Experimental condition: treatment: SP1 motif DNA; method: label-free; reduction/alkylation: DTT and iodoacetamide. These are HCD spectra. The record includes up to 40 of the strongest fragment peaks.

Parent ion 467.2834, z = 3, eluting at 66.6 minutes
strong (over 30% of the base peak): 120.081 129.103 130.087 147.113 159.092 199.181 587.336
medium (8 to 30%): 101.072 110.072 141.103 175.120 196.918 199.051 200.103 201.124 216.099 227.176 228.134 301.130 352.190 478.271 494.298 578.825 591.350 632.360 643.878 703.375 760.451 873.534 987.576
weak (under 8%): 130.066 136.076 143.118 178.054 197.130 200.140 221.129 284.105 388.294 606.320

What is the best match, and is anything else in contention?
LIWNIKDELKK
Confidence: high

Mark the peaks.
[(129.10, "y1-H2O"), (130.09, "y1-NH3"), (147.11, "y1"), (159.09, "imm(W)"), (199.18, "a2"), (200.14, "internal-NI-CO"), (227.18, "b2"), (228.13, "internal-NI"), (301.13, "internal-WN"), (388.29, "y3"), (494.30, "y8^2+"), (578.83, "y9-NH3^2+"), (587.34, "y9^2+"), (632.36, "y5"), (643.88, "y10^2+"), (760.45, "y6"), (873.53, "y7"), (987.58, "y8")]

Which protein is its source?
Poly [ADP-ribose] polymerase 1 (PARP1, P09874), residues 244 to 254.

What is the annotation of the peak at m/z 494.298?
The ion y8^2+ accounts for m/z 494.298: the last 8 residues (NIKDELKK), charge 2+.

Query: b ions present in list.
b2.